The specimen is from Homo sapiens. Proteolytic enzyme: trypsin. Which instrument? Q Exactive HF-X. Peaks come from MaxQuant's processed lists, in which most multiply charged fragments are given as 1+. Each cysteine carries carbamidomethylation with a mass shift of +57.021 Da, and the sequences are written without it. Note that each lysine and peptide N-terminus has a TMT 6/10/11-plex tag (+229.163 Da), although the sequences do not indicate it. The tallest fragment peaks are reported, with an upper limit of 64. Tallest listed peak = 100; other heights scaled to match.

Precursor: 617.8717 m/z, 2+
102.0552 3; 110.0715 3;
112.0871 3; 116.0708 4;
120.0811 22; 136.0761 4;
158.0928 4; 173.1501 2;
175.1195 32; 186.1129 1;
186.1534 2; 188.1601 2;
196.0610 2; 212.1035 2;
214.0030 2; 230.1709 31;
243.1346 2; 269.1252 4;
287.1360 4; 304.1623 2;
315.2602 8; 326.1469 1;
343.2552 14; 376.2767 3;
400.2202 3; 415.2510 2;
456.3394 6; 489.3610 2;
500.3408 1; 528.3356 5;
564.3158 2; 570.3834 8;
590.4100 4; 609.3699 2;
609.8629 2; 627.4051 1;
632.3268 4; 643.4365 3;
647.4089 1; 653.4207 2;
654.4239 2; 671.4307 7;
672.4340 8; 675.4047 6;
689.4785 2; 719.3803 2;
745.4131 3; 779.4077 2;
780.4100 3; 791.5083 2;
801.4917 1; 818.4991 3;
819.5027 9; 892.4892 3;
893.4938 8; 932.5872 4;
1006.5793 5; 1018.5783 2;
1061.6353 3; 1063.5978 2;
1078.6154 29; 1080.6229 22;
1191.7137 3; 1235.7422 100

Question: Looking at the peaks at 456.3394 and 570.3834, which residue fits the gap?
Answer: The gap amounts to 114.0440; the matching residue is asparagine (N) at residue mass 114.0429.

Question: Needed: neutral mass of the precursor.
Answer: Computed: 1233.729 Da. Method: (m/z − 1.00728) × 2.

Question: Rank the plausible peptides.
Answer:
1) LLNTFLER, 0.99

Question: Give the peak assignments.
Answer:
ion	m/z
immonium E	102.06
immonium R-NH3	112.09
immonium F	120.08
y1-NH3	158.09
y1	175.12
cleaved tag	230.17
y2-NH3	287.14
y2	304.16
a1	315.26
b1	343.26
y3-NH3	400.22
b2	456.34
y4	564.32
b3	570.38
a4	643.44
b4-H2O	653.42
b4	671.43
y6	779.41
b5	818.50
y7	892.49

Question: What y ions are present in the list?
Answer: y1, y2, y4, y6 and y7.

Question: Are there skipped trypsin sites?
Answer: No site was missed.

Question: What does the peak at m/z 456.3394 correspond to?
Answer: Identity of m/z 456.3394: b2 - the first 2 residues (LL), charge 1+.